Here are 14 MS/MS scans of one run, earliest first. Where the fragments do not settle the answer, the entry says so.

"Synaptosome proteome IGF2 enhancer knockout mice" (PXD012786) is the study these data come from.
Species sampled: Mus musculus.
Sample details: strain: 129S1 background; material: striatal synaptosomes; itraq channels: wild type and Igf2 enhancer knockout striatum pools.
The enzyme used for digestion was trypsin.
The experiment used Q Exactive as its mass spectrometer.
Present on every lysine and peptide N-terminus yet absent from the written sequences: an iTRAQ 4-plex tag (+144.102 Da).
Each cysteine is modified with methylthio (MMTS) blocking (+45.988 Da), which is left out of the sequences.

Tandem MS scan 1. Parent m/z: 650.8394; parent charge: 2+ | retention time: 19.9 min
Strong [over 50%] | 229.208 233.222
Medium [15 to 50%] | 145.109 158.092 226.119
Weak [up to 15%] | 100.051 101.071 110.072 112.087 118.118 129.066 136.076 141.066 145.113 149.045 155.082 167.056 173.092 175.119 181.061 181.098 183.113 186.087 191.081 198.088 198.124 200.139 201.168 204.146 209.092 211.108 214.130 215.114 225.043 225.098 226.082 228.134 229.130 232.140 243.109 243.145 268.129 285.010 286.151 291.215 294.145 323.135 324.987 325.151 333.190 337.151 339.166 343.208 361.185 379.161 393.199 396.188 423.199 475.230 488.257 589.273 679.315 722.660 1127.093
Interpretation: SEPQNLGGAAGR (90%)
PTMs: only the fixed ones | Chemical formula: C50[13C]3H89N18[15N]O19 | Calculated mass: 1299.6653 Da | Mass error: -0.8 ppm | Backbone bonds with an ion: 4 of 11 | Measured neutral mass: 1299.664 Da
Identified fragments: 175.119 y1 | 488.257 y6 | 232.140 b1 | 361.185 b2 | 158.092 y1-NH3 | 214.130 y2-H2O | 215.114 y2-NH3 | 286.151 y3-NH3 | 204.146 a1 | 333.190 a2 | 101.071 imm. Q | 112.087 imm. R-NH3 | 145.109 cleaved tag

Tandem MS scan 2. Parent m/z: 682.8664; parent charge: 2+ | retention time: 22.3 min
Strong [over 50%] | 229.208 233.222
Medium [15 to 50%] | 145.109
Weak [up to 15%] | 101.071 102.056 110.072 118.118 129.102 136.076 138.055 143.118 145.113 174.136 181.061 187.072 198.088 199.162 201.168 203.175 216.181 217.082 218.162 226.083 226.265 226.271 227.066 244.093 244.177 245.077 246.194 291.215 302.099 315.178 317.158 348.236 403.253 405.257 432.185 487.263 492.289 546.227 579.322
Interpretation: VQDEGISSGGK (90%)
PTMs: only the fixed ones | Chemical formula: C51[13C]6H97N15[15N]2O21 | Calculated mass: 1363.7187 Da | Mass error: -0.3 ppm | Backbone bonds with an ion: 7 of 10 | Measured neutral mass: 1363.718 Da
Identified fragments: 291.215 y1 | 348.236 y2 | 405.257 y3 | 492.289 y4 | 579.322 y5 | 244.177 b1 | 487.263 b3 | 216.181 a1 | 101.071 imm. Q | 102.056 imm. E | 145.109 cleaved tag

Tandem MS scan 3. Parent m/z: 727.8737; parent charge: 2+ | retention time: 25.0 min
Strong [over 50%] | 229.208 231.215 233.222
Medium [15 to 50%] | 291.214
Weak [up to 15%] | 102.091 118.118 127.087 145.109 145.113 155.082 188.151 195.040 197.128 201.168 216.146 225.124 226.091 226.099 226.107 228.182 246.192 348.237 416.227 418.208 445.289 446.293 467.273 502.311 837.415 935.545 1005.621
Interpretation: AAESSAMAATEK (90%)
PTMs: only the fixed ones | Chemical formula: C54[13C]6H103N15[15N]2O22S | Calculated mass: 1453.7326 Da | Mass error: +0.1 ppm | Backbone bonds with an ion: 3 of 11 | Measured neutral mass: 1453.733 Da
Identified fragments: 291.214 y1 | 216.146 b1 | 416.227 b3 | 188.151 a1 | 145.109 cleaved tag

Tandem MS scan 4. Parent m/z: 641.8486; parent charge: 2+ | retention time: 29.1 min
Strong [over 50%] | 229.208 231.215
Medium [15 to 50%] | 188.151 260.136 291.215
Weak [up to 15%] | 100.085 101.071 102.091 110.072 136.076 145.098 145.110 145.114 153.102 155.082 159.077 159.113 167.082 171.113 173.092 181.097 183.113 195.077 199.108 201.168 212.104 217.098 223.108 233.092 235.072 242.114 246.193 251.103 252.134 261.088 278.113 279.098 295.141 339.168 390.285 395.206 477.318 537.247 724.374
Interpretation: DYNPTASVK (90%)
PTMs: only the fixed ones | Chemical formula: C51[13C]6H91N13[15N]2O18 | Calculated mass: 1281.6809 Da | Mass error: +1.4 ppm | Backbone bonds with an ion: 5 of 8 | Measured neutral mass: 1281.683 Da
Identified fragments: 291.215 y1 | 390.285 y2 | 477.318 y3 | 260.136 b1 | 537.247 b3 | 395.206 a2 | 136.076 imm. Y | 145.110 cleaved tag

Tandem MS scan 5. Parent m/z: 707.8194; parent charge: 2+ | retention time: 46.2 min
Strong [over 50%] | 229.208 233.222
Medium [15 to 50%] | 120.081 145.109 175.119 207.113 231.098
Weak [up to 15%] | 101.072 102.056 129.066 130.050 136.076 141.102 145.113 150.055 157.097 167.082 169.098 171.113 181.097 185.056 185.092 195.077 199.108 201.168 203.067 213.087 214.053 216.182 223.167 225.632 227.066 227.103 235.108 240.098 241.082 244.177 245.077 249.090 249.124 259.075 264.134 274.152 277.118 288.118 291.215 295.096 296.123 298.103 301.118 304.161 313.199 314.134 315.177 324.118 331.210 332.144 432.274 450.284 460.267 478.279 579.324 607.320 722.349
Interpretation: VSFEMDEEER (80%)
Measured neutral mass: 1413.624 Da
Identified fragments: 175.119 y1 | 304.161 y2 | 244.177 b1 | 331.210 b2 | 478.279 b3 | 607.320 b4 | 313.199 b2-H2O | 460.267 b3-H2O | 216.182 a1 | 450.284 a3 | 579.324 a4 | 102.056 imm. E | 120.081 imm. F | 145.109 cleaved tag

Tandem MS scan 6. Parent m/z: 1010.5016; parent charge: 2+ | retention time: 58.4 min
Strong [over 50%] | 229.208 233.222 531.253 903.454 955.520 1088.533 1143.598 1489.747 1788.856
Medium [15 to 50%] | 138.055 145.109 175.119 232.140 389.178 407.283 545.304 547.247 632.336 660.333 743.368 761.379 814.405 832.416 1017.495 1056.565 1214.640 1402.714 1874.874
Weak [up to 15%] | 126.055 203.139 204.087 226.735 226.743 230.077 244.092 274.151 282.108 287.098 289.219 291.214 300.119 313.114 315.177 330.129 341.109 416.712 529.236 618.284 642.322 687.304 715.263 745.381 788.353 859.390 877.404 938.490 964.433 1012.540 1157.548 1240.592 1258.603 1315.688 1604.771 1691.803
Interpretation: SPSDSSTASTPIAEQIER (99%)
PTMs: only the fixed ones | Chemical formula: C80[13C]3H138N23[15N]O34 | Calculated mass: 2018.9878 Da | Mass error: +0.4 ppm | Backbone bonds with an ion: 13 of 17 | Measured neutral mass: 2018.989 Da
Identified fragments: 175.119 y1 | 545.304 y4 | 745.381 y6 | 955.520 y8 | 1056.565 y9 | 1143.598 y10 | 1214.640 y11 | 1315.688 y12 | 1402.714 y13 | 1489.747 y14 | 1604.771 y15 | 1691.803 y16 | 1788.856 y17 | 232.140 b1 | 531.253 b4 | 618.284 b5 | 877.404 b8 | 964.433 b9 | 938.490 y8-NH3 | 687.304 b6-H2O | 788.353 b7-H2O | 859.390 b8-H2O | 282.108 int. PSD-H2O | 300.119 int. PSD | 145.109 cleaved tag

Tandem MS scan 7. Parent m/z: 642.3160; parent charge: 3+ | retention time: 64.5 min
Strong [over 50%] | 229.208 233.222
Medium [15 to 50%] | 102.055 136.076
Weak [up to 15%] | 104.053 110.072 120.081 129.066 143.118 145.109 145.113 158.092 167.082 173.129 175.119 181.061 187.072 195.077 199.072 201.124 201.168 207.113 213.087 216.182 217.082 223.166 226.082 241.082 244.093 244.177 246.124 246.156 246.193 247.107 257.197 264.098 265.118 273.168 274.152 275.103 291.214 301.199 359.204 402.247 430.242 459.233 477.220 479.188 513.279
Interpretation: VDATEESDLAQQYGVR (90%)
PTMs: only the fixed ones | Chemical formula: C78[13C]3H129N22[15N]O31 | Calculated mass: 1923.9296 Da | Mass error: -1.8 ppm | Backbone bonds with an ion: 4 of 15 | Measured neutral mass: 1923.926 Da
Identified fragments: 175.119 y1 | 244.177 b1 | 359.204 b2 | 430.242 b3 | 158.092 y1-NH3 | 513.279 b4-H2O | 216.182 a1 | 402.247 a3 | 102.055 imm. E | 136.076 imm. Y | 145.109 cleaved tag

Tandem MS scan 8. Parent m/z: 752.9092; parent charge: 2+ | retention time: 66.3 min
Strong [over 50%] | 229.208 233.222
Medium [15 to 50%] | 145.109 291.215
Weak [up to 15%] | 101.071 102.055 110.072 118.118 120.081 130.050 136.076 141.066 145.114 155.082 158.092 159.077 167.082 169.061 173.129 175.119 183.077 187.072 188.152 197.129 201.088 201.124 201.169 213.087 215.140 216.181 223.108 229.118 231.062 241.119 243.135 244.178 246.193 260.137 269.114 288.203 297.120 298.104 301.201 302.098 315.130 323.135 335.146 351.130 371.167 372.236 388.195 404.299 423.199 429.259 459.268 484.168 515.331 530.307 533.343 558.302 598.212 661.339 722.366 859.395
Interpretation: VQGEADDLEIK (90%)
PTMs: only the fixed ones | Chemical formula: C59[13C]6H109N15[15N]2O23 | Calculated mass: 1503.8024 Da | Mass error: +0.9 ppm | Backbone bonds with an ion: 8 of 10 | Measured neutral mass: 1503.804 Da
Identified fragments: 291.215 y1 | 404.299 y2 | 533.343 y3 | 244.178 b1 | 372.236 b2 | 429.259 b3 | 558.302 b4 | 859.395 b7 | 515.331 y3-H2O | 216.181 a1 | 530.307 a4 | 101.071 imm. Q | 102.055 imm. E | 145.109 cleaved tag

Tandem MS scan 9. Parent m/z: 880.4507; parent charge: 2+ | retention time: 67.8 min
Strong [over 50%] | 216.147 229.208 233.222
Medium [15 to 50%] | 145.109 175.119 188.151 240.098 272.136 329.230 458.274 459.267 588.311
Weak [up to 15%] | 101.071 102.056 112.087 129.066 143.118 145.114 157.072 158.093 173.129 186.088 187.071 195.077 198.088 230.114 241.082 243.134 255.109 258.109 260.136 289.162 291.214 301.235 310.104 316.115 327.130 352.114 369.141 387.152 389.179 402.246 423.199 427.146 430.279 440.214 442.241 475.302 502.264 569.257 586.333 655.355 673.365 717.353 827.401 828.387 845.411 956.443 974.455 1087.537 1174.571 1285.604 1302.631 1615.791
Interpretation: AIEQSIEQEEGLNR (99%)
PTMs: only the fixed ones | Chemical formula: C70[13C]3H122N21[15N]O28 | Calculated mass: 1758.8870 Da | Mass error: -0.1 ppm | Backbone bonds with an ion: 13 of 13 | Measured neutral mass: 1758.887 Da
Identified fragments: 175.119 y1 | 289.162 y2 | 402.246 y3 | 459.267 y4 | 588.311 y5 | 717.353 y6 | 845.411 y7 | 974.455 y8 | 1087.537 y9 | 1174.571 y10 | 1302.631 y11 | 216.147 b1 | 329.230 b2 | 458.274 b3 | 586.333 b4 | 673.365 b5 | 158.093 y1-NH3 | 272.136 y2-NH3 | 442.241 y4-NH3 | 827.401 y7-H2O | 828.387 y7-NH3 | 956.443 y8-H2O | 1285.604 y11-NH3 | 655.355 b5-H2O | 188.151 a1 | 301.235 a2 | 430.279 a3 | 187.071 int. EG | 230.114 int. EQ-CO | 240.098 int. EQ-H2O | 243.134 int. IE | 258.109 int. EQ | 316.115 int. EEG | 369.141 int. EQE-H2O | 387.152 int. EQE | 101.071 imm. Q | 102.056 imm. E | 112.087 imm. R-NH3 | 145.109 cleaved tag

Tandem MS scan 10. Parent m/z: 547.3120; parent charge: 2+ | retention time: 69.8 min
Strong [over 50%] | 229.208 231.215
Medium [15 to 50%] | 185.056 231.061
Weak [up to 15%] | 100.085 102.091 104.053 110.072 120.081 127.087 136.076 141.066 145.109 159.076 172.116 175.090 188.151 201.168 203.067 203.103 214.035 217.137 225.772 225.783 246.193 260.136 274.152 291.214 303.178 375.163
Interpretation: no confident match
Measured neutral mass: 1092.609 Da

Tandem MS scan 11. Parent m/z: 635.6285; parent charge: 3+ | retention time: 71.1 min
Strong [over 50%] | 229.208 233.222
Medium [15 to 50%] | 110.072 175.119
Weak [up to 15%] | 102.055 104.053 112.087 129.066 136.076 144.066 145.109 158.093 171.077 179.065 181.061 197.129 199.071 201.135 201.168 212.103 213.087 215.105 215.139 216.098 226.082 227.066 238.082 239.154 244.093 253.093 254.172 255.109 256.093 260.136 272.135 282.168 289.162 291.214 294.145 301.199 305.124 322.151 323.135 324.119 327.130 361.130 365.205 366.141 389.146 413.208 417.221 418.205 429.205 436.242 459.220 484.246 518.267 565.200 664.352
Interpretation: HMALDM(ox)GNEIDTQNR (85%); alternatively HM(ox)ALDMGNEIDTQNR (15%)
The doubt is over which residue is modified.
PTMs: oxidation on M6 | Chemical formula: C73[13C]3H125N24[15N]O28S2 | Calculated mass: 1903.8638 Da | Mass error: -0.1 ppm | Backbone bonds with an ion: 7 of 14 | Measured neutral mass: 1903.864 Da
Identified fragments (first sequence): 175.119 y1 | 289.162 y2 | 417.221 y3 | 518.267 y4 | 282.168 b1 | 413.208 b2 | 484.246 b3 | 158.093 y1-NH3 | 272.135 y2-NH3 | 429.205 y7-H2O^2 | 254.172 a1 | 102.055 imm. E | 104.053 imm. M | 110.072 imm. H | 112.087 imm. R-NH3 | 145.109 cleaved tag

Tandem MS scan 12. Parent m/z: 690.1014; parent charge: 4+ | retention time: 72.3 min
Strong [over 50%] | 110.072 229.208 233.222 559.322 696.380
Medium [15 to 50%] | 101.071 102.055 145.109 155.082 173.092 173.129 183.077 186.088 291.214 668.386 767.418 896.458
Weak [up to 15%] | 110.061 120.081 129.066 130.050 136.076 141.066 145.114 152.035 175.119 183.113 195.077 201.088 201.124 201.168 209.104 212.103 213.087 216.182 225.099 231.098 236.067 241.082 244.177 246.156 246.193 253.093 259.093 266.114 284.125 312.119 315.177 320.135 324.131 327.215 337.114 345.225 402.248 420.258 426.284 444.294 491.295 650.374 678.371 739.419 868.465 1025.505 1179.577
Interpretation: VTVDHAEEATVGQAEEATVGQAEK (90%)
PTMs: only the fixed ones | Chemical formula: C110[13C]6H189N31[15N]2O44 | Calculated mass: 2756.3708 Da | Mass error: +2.1 ppm | Backbone bonds with an ion: 11 of 23 | Measured neutral mass: 2756.376 Da
Identified fragments: 291.214 y1 | 420.258 y2 | 491.295 y3 | 244.177 b1 | 345.225 b2 | 444.294 b3 | 559.322 b4 | 696.380 b5 | 767.418 b6 | 896.458 b7 | 1025.505 b8 | 402.248 y2-H2O | 327.215 b2-H2O | 426.284 b3-H2O | 678.371 b5-H2O | 1179.577 b10-H2O | 216.182 a1 | 668.386 a5 | 739.419 a6 | 868.465 a7 | 155.082 int. AT-H2O | 173.092 int. AT | 173.129 int. TV-CO | 183.077 int. AE-H2O | 183.113 int. TV-H2O | 186.088 int. GQ | 201.088 int. AE | 201.124 int. TV | 209.104 int. HA | 225.099 int. DH-CO | 231.098 int. EE-CO | 241.082 int. EE-H2O | 253.093 int. DH | 259.093 int. EE | 324.131 int. DHA | 101.071 imm. Q | 102.055 imm. E | 110.072 imm. H | 145.109 cleaved tag

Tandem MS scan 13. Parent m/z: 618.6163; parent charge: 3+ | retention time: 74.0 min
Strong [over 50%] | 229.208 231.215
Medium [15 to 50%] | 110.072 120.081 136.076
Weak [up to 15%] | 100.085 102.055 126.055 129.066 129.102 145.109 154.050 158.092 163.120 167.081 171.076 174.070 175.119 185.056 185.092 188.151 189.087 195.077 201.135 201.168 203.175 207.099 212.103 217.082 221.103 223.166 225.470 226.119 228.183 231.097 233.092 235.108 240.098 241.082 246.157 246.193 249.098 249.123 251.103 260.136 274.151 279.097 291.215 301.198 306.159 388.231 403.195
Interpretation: unknown
Measured neutral mass: 1852.827 Da

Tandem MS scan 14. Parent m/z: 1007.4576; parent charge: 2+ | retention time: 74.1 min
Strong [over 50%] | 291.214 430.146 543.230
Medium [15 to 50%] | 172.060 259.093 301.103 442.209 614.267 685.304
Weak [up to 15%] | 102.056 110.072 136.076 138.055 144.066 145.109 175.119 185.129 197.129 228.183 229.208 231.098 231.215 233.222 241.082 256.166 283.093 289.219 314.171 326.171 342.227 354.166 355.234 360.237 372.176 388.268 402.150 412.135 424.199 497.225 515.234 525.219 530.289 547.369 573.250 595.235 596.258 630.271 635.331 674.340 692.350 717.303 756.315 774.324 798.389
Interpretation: no reliable match
Measured neutral mass: 2012.901 Da